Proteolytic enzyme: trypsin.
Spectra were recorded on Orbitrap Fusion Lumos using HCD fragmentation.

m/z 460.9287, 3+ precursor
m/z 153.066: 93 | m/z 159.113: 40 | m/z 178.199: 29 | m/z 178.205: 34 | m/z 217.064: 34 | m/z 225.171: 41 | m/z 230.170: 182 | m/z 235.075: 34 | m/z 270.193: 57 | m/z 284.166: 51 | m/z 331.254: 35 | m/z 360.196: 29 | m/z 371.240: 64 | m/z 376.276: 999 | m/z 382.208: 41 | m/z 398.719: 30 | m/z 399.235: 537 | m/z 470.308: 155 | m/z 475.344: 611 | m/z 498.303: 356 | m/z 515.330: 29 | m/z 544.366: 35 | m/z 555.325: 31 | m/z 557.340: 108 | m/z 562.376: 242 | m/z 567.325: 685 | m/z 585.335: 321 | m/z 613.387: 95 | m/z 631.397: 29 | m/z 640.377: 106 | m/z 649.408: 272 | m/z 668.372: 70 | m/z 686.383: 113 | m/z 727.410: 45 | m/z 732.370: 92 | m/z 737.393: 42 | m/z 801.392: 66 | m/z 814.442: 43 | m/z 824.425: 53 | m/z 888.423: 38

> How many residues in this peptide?
The peptide has 10 residues.

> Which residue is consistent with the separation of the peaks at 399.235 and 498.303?
Gap of 99.068 observed, consistent with residue mass 99.068 for valine (V).

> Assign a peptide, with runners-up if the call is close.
{"RIEVSM[Oxidation]SSVK[TMT6plex]": 0.99}

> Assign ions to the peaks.
int. SM[Oxidation]-H2O: 217.064
cleaved tag: 230.170
int. SM[Oxidation]: 235.075
b2: 270.193
b5-H2O(2+): 284.166
a3: 371.240
y1: 376.276
b3-NH3: 382.208
b3: 399.235
a4: 470.308
y2: 475.344
b4: 498.303
y3-H2O: 544.366
a5: 557.340
y3: 562.376
b5-H2O: 567.325
b5: 585.335
y4-H2O: 631.397
y4: 649.408
b6-CH4SO: 668.372
b6: 732.370
b7-H2O: 801.392
b8-H2O: 888.423

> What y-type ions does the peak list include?
y1, y2, y3 and y4.